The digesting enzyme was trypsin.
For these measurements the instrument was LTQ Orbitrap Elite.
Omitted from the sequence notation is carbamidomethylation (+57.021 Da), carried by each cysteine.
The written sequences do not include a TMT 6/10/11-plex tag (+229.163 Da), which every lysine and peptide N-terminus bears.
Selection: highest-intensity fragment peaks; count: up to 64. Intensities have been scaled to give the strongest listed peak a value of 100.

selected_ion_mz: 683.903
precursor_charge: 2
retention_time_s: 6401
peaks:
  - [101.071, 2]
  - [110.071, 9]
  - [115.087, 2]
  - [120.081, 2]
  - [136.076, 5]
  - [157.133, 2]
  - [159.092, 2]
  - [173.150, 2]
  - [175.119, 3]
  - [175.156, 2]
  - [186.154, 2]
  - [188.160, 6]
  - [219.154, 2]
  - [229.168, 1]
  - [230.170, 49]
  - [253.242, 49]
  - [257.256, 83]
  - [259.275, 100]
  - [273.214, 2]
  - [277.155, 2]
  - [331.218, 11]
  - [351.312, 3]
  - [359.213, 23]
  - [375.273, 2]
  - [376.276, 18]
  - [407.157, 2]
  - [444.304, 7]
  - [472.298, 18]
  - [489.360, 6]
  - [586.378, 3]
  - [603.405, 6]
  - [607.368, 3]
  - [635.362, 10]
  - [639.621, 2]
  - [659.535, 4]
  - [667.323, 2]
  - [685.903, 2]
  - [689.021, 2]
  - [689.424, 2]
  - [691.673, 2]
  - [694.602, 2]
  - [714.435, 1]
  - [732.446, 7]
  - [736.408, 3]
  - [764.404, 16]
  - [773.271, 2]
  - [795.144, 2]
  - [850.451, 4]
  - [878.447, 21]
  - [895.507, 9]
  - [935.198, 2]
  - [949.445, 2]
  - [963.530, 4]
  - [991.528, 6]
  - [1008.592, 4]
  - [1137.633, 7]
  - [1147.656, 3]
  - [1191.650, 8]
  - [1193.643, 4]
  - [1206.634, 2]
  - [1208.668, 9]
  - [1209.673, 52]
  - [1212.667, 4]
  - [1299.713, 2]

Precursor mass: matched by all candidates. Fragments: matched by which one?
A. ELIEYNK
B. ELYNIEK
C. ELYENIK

Best fit: C
b and y ions with a match: 7 for A, 8 for B and 12 for C.

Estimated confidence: almost certain, 98%
Fragment ions:
230.17	whole tag
359.21	b1
878.45	b5
376.28	y1
472.30	b2
764.40	b4
331.22	a1
635.36	b3
895.51	y5
732.45	y4
444.30	a2
603.41	y3
489.36	y2
991.53	b6
136.08	imm. Y
963.53	a6
850.45	a5
1008.59	y6
586.38	y3-NH3
736.41	a4
607.37	a3
407.16	YEN internal
714.44	y4-H2O